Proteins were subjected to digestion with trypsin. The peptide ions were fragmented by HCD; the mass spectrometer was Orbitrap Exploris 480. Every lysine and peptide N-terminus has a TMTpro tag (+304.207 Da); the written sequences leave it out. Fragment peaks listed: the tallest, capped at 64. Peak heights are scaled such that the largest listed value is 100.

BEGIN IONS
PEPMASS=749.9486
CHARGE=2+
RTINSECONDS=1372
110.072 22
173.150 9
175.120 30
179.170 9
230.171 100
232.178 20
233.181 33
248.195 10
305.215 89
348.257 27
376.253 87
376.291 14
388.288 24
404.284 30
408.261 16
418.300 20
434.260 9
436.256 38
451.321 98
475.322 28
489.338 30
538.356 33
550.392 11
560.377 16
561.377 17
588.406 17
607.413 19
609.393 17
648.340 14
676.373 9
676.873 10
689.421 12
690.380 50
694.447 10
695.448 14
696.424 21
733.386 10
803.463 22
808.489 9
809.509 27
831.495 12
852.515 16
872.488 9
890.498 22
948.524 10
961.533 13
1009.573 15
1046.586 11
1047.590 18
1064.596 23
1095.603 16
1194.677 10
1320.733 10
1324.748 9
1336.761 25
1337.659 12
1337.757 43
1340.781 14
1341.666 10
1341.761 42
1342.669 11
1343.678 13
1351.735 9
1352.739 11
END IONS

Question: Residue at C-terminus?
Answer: That is lysine (K).

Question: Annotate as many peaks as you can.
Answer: 305.22 (whole tag); 376.29 (a1); 404.28 (b1); 451.32 (y1); 538.36 (y2); 609.39 (y3); 690.38 (b4); 696.42 (y4); 803.46 (b5); 809.51 (y5); 872.49 (b6-H2O); 890.50 (b6); 961.53 (b7); 1095.60 (y8)

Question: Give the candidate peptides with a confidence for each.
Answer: VGNDLSASK, probable
Probably co-isolated: ALAENSGVK, 2+, precursor 748.95. Ions: 489.34 (b2); 550.39 (y2); 560.38 (b3); 607.41 (y3); 689.42 (b4); 694.45 (y4); 808.49 (y5); 1046.59 (b8)